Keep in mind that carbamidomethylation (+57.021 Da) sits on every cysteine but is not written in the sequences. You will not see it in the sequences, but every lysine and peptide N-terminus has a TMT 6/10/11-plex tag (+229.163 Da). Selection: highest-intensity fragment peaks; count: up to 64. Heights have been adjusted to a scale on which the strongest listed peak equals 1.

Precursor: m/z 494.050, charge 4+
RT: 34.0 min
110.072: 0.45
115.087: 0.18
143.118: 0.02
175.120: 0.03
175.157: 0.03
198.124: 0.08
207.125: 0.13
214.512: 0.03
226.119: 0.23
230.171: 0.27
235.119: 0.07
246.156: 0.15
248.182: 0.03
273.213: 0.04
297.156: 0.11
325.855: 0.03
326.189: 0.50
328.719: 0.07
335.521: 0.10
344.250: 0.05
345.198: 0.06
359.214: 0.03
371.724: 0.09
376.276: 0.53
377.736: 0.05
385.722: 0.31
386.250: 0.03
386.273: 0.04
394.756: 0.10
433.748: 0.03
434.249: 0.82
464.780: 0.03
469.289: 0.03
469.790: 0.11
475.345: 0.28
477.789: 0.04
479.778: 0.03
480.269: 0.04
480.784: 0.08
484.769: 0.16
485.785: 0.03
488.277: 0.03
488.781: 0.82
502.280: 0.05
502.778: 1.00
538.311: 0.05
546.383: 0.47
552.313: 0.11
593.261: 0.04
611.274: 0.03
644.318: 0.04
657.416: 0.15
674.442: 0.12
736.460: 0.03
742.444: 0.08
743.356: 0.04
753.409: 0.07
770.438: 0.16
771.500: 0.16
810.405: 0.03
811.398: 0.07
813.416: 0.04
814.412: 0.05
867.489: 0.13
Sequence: RPASEPHVVPQAVK - 99%
Calculated monoisotopic mass: 1972.1624 Da
Share of listed intensity explained: 64%
Bonds covered: 10 of 13
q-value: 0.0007
Neutral mass: 1972.171 Da
Residues whose order the peaks leave open: P2-E5
What each peak is:
mz,ion
110.07,immonium H
198.12,int(PQ-CO)
207.13,int(PH-CO)
226.12,int(PQ)
230.17,whole tag
235.12,int(PH)
297.16,int(PQA)
335.52,b_7+++
376.28,y_1
377.74,y_5-NH3++
385.72,b_5++
386.25,y_5++
386.27,b_1
434.25,b_6++
475.35,y_2
502.78,b_7++
546.38,y_3
552.31,b_8++
657.42,y_4-NH3
674.44,y_4
742.44,a_5
753.41,b_5-NH3
770.44,b_5
771.50,y_5
867.49,b_6

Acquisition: Species: Mus musculus. Sample conditions: material: skeletal muscle. The digest was prepared with trypsin. Instrument | Q Exactive HF.